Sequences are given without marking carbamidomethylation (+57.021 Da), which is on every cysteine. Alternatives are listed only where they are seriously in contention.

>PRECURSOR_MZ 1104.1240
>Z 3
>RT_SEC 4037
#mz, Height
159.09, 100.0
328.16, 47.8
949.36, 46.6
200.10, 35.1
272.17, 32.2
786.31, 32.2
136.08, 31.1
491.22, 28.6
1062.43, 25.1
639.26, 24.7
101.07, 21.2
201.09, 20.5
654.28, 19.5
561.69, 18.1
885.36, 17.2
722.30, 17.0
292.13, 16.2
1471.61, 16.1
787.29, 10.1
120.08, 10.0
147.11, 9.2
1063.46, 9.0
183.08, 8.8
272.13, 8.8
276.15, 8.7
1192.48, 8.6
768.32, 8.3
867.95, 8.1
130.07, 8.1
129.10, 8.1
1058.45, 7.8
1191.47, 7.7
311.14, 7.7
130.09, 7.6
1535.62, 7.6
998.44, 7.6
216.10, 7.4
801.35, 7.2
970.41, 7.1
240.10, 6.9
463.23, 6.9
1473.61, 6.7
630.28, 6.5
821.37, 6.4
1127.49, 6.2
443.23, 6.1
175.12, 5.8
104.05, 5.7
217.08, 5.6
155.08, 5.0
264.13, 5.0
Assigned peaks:
- 147.11: y1
- 276.15: y2
- 639.26: y5
- 786.31: y6
- 949.36: y7
- 1062.43: y8
- 1191.47: y9
- 1535.62: y12
- 768.32: y12^2
- 200.10: b2
- 328.16: b3
- 491.22: b4
- 654.28: b5
- 801.35: b6
- 1058.45: b9
- 129.10: y1-H2O
- 130.09: y1-NH3
- 722.30: y6-CH4SO
- 885.36: y7-CH4SO
- 998.44: y8-CH4SO
- 1127.49: y9-CH4SO
- 1471.61: y12-CH4SO
- 183.08: b2-NH3
- 311.14: b3-NH3
- 970.41: b8-NH3
- 463.23: a4
- 201.09: internal-AE
- 217.08: internal-SE
- 264.13: internal-QY-CO
- 272.13: internal-AAE
- 292.13: internal-QY
- 101.07: imm. Q
- 104.05: imm. M
- 120.08: imm. F
- 136.08: imm. Y
- 159.09: imm. W
- 1192.48: y9 M+1
Putative IDs:
1. AQQYYFDAAEAEAWMSEQELYM[Oxidation]M[Oxidation]SEEK: very strong, 99%
Modifications: oxidation on M22 and oxidation on M23 | Chemical formula: C144H204N32O52S3 | Protein: Spectrin beta chain, non-erythrocytic 1 (Sptbn1, Q62261) | Protein positions: 1594-1620 | Neutral mass: 3309.350 Da | Residues the ladder does not order: A1-Q2, D7-A9, E10-M15, S16-Q18, M23-E25

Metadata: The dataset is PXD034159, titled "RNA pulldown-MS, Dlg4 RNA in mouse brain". Sample source (organism): Mus musculus. Conditions of this sample: material: brain lysate; extract: RNA pulldown eluate (biotin elution). Enzymatic digestion was performed using trypsin. Instrument = Q Exactive HF.